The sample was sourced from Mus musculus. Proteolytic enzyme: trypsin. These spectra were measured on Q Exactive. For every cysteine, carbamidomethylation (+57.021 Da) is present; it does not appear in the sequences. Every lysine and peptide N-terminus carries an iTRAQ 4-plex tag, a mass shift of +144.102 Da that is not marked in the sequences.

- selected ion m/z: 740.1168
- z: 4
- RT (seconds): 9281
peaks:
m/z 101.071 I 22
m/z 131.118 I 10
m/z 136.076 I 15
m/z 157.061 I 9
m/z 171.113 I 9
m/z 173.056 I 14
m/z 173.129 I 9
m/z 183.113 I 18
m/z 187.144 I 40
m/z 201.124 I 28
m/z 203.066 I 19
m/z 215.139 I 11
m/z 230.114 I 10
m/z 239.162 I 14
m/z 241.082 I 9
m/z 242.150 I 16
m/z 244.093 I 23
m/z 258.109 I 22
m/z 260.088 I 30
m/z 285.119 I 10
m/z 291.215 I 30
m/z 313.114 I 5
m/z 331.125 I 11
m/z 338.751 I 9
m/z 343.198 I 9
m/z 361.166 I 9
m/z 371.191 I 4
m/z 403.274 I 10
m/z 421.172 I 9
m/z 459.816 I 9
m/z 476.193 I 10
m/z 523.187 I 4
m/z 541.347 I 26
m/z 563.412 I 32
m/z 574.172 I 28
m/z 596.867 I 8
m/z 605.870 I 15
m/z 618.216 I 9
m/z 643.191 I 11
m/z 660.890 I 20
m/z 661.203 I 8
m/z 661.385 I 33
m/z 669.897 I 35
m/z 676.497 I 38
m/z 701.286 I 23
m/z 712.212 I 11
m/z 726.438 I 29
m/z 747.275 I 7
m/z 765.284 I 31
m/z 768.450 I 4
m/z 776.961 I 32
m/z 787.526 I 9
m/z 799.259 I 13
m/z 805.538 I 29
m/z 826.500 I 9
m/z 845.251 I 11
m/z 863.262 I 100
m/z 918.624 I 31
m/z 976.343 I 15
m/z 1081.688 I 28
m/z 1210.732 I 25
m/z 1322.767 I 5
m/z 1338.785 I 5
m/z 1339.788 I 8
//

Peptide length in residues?
The peptide has 22 residues.

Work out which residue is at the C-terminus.
Lysine, symbol K.

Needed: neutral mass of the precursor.
The value is 2956.438 Da, the product of (m/z − 1.00728) and 4.

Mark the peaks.
291.215 y1 +K, 563.412 y2 +K, 676.497 y3 +L, 338.751 y3^2, 805.538 y4 +E, 403.274 y4^2, 918.624 y5 +L, 459.816 y5^2, 1081.688 y6 +Y, 541.347 y6^2, 1210.732 y7 +E, 605.870 y7^2, 1338.785 y8 +Q, 669.897 y8^2, 726.438 y9^2 +L, 776.961 y10^2 +T, 826.500 y11^2 +V, 574.172 b3 +S[Phospho]M[Oxidation]D, 661.203 b4 +S, 863.262 b6 +SD, 976.343 b7 +L, 787.526 y4-H2O, 596.867 y7-H2O^2, 660.890 y8-H2O^2, 768.450 y10-NH3^2, 361.166 b2-H3PO4, 476.193 b3-H3PO4, 643.191 b4-H2O, 765.284 b6-H3PO4, 799.259 b6-CH4SO, 845.251 b6-H2O, 171.113 int AV, 173.056 int DG, 173.129 int LS-CO, 183.113 int LS-H2O, 187.144 int TL-CO, 201.124 int LS, 203.066 int DS, 215.139 int TL, 230.114 int QE-CO, 242.150 int LQ, 244.093 int DGA, 258.109 int QE, 260.088 int SDG, 331.125 int SDGA, 343.198 int TLQ, 371.191 int LQE, 421.172 int QEY, 101.071 Imm-Q, 136.076 Imm-Y, 1339.788 y8 M+1

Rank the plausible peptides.
S[Phospho]M[Oxidation]DSSDLSDGAVTLQEYLELKK
Est. probability: 98%
Also possible: -

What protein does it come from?
ARF GTPase-activating protein GIT1 (Git1, Q68FF6), residues 419 to 440.

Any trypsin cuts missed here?
1 (after K21).

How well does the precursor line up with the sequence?
The error is +0.9 ppm, given a calculated m/z of 740.1161.